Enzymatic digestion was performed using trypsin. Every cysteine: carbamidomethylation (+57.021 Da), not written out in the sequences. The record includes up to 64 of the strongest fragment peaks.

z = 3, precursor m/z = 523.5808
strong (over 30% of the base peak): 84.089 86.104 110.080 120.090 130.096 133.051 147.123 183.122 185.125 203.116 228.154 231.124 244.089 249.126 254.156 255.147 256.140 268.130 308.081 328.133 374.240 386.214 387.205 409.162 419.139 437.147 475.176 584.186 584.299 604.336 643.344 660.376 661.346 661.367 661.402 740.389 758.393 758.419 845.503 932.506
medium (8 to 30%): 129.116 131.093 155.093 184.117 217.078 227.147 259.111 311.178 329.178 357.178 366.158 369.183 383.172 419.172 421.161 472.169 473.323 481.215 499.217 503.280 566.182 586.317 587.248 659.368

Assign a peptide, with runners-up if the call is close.
EFCM[Oxidation]INPGTEGGIK - 99%

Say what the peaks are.
a(2)+ at 249.13, b(2)-H2O+ at 259.11, internal-EGGI at 357.18, y(4)+ at 374.24, b(3)-H2O+ at 419.14, b(3)+ at 437.15, y(5)+ at 503.28, b(4)-H2O+ at 566.18, b(4)+ at 584.19, y(6)-H2O+ at 586.32, y(6)+ at 604.34, y(7)-H2O+ at 643.34, y(7)+ at 661.35, y(8)-H2O+ at 740.39, y(8)+ at 758.39

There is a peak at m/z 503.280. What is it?
The peak at m/z 503.280 belongs to y(5)+, i.e. the last 5 residues (EGGIK), charge 1+.

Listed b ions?
b3 and b4.